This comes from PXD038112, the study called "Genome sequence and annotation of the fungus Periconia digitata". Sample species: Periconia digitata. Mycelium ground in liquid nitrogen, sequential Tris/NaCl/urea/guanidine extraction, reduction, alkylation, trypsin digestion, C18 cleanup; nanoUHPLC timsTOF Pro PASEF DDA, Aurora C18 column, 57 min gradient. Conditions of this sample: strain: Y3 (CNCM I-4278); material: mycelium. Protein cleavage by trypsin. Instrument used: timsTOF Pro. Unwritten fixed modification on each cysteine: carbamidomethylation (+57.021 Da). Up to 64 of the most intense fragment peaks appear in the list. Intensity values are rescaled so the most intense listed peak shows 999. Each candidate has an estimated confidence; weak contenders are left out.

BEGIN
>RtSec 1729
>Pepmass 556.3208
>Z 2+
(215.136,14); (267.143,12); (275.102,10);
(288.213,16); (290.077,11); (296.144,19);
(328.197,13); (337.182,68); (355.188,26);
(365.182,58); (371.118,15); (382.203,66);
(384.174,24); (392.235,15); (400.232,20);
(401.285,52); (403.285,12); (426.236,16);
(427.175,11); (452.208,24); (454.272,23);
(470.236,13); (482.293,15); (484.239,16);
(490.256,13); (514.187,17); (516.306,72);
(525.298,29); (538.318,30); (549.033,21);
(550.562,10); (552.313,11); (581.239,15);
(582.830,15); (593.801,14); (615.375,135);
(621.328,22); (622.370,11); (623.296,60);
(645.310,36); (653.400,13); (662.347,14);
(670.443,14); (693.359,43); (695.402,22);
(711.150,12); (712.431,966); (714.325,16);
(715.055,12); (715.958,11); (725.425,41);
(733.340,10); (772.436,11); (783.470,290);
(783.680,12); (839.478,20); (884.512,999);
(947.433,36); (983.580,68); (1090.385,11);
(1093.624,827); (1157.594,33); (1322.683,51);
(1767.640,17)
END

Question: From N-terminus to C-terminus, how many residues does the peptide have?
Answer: It contains 10 residues.

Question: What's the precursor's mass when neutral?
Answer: 1110.627 Da = 2 × (m/z − 1.00728).

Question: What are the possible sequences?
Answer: QVTAPVDILR (firm, 99%)

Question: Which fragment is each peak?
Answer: 401.29 y3; 516.31 y4; 615.38 y5; 712.43 y6; 783.47 y7; 392.24 y7^2+; 884.51 y8; 983.58 y9; 695.40 y6-NH3; 382.20 b4-H2O; 693.36 b7-H2O; 538.32 int. PVDIL

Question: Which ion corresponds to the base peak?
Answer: m/z 884.512: y8, the last 8 residues (TAPVDILR), charge 1+.

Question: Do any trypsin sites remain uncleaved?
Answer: Zero missed sites.

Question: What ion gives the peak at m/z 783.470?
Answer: The m/z 783.470 peak is y7, meaning the last 7 residues (APVDILR), charge 1+.

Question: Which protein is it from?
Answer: amidase (PDIGIT_LOCUS7757, A0A9W4UGP9), residues 57 to 66.